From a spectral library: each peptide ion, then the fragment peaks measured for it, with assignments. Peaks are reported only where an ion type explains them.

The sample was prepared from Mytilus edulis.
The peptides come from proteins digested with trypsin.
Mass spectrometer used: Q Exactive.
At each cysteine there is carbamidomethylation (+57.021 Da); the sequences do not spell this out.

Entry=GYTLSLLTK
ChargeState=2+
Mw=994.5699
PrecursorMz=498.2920
| Ion m/z | Abundance | ion |
| :--- | :--- | :--- |
| 74.060 | 13 | imm T |
| 84.081 | 21 | imm K-NH3 |
| 86.096 | 98 | imm L/I |
| 129.102 | 25 | y1-H2O |
| 130.086 | 16 | y1-NH3 |
| 136.075 | 100 | imm Y |
| 147.112 | 27 | y1 |
| 173.128 | 19 | LS-CO internal |
| 187.143 | 17 | TL-CO internal |
| 193.096 | 77 | a2 |
| 201.122 | 22 | LS internal |
| 215.138 | 12 | TL internal |
| 221.091 | 15 | b2 |
| 248.159 | 25 | y2 |
| 361.242 | 11 | y3 |
| 561.358 | 27 | y5 |
| 674.444 | 14 | y6 |
| 775.489 | 19 | y7 |
$$$$
Assignment confidence: confident